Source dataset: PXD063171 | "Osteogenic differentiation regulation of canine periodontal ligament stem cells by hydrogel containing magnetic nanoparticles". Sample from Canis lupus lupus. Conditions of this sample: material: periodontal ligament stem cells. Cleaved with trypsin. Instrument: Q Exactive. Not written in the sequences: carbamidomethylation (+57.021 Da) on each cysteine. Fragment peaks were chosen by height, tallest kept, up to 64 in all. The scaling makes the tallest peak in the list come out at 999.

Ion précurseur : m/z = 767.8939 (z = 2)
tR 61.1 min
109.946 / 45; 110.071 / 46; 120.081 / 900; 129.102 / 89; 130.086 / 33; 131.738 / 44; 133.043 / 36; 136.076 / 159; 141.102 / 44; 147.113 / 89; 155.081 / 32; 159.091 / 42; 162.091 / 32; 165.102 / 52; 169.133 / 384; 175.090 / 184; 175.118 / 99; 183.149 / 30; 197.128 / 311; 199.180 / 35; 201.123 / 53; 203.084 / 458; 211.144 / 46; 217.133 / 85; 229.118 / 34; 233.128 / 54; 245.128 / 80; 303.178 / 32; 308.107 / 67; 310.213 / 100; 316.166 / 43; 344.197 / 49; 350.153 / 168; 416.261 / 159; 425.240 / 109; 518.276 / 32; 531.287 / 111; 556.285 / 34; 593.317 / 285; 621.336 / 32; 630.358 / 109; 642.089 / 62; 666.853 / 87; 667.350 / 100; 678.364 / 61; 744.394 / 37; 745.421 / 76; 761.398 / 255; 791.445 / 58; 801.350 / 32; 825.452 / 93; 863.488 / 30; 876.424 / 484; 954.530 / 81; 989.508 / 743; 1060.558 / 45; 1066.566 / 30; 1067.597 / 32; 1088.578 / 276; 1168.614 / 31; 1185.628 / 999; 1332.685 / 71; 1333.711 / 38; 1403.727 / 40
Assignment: MAFPVLDMVDLQR
Estimated confidence: almost certain
Chemical formula: C68H111N17O19S2; Cleavages seen: 12 of 12; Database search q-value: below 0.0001; Order not shown by the fragments: none
Labelled peaks: 175.12: y1+, 303.18: y2+, 416.26: y3+, 531.29: y4+, 630.36: y5+, 761.40: y6+, 876.42: y7+, 989.51: y8+, 1088.58: y9+, 1185.63: y10+, 593.32: y10++, 1332.69: y11+, 666.85: y11++, 1403.73: y12+, 203.08: b2+, 350.15: b3+, 175.09: a2+, 169.13: PV-CO internal, 197.13: PV internal, 201.12: LD-CO internal, 217.13: FP-CO internal, 229.12: LD internal, 245.13: FP internal, 310.21: PVL internal, 316.17: AFP internal, 344.20: FPV internal, 425.24: PVLD internal, 120.08: imm(F), 667.35: y11++ isotope